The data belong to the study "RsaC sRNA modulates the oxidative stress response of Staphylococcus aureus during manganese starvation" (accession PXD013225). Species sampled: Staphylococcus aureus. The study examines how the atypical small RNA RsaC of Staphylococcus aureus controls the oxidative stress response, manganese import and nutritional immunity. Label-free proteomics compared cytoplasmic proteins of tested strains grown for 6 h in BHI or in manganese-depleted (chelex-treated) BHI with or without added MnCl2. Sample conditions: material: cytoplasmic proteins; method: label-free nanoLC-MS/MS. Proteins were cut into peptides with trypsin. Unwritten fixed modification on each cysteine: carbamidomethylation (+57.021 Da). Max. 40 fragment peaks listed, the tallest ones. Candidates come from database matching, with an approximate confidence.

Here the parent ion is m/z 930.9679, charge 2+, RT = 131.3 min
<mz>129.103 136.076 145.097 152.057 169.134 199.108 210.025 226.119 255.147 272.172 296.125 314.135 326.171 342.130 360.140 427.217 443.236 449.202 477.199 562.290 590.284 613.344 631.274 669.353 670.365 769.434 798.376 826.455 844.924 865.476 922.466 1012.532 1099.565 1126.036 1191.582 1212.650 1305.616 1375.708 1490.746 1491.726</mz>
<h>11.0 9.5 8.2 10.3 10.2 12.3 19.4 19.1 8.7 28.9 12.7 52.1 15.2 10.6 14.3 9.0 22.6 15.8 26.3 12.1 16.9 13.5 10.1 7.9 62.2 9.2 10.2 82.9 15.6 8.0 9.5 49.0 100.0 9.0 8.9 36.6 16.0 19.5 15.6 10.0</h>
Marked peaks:
y2: 272.172
y4: 443.236
y6: 613.344
y7: 670.365
y8: 769.434
y9: 826.455
y10: 1012.532
y11: 1099.565
y12: 1212.650
y13: 1375.708
y14: 1490.746
y16++: 844.924
y2-NH3: 255.147
b6-H2O: 631.274
a2: 145.097
internal PT: 199.108
internal PTD-H2O: 296.125
internal PTD: 314.135
internal PTDY: 477.199
internal PTDYL: 590.284
imm. Y: 136.076
Possible peptides: {"TAPTDYLSWGVGAVGNPR": "99%"}
Mass error: +2.5 ppm; Intensity explained: 73%; Cleavages seen: 12 of 17; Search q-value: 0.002; Neutral mass: 1859.921 Da; Cleavage: one end was not made by the enzyme